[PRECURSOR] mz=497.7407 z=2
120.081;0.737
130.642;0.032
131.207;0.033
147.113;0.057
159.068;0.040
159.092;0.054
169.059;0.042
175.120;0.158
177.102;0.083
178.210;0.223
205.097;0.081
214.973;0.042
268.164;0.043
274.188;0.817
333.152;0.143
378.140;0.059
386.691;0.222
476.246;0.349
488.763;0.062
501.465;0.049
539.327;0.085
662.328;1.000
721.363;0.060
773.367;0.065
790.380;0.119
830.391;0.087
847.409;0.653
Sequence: FGQWSDVR
Probability: 99%
Elemental formula: C45H63N13O13 | Precursor error: +0.0 ppm | Share of listed intensity explained: 85% | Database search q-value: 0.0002 | Stretches of unproven order: S5-D6
Fragment assignments:
120.081;0.737 <imm(F)>
130.642;0.032 <unknown>
131.207;0.033 <unknown>
147.113;0.057 <unknown>
159.068;0.040 <unknown>
159.092;0.054 <imm(W)>
169.059;0.042 <unknown>
175.120;0.158 <y1>
177.102;0.083 <a2>
178.210;0.223 <unknown>
205.097;0.081 <b2>
214.973;0.042 <unknown>
268.164;0.043 <unknown>
274.188;0.817 <y2>
333.152;0.143 <b3>
378.140;0.059 <unknown>
386.691;0.222 <y6-H2O++>
476.246;0.349 <y4>
488.763;0.062 <unknown>
501.465;0.049 <unknown>
539.327;0.085 <unknown>
662.328;1.000 <y5>
721.363;0.060 <unknown>
773.367;0.065 <y6-NH3>
790.380;0.119 <y6>
830.391;0.087 <y7-NH3>
847.409;0.653 <y7>

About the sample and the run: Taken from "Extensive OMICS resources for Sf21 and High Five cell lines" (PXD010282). Species listed for the study: Spodoptera frugiperda and Trichoplusia ni. Sample conditions: strain: High Five; material: cells; extract: tryptic peptides, high pH reversed-phase prefractionated; method: MaxQuant Andromeda peak list, HCD FTMS. The protease here was trypsin. Fragment peaks have been charge-reduced to 1+ wherever their charge could be determined.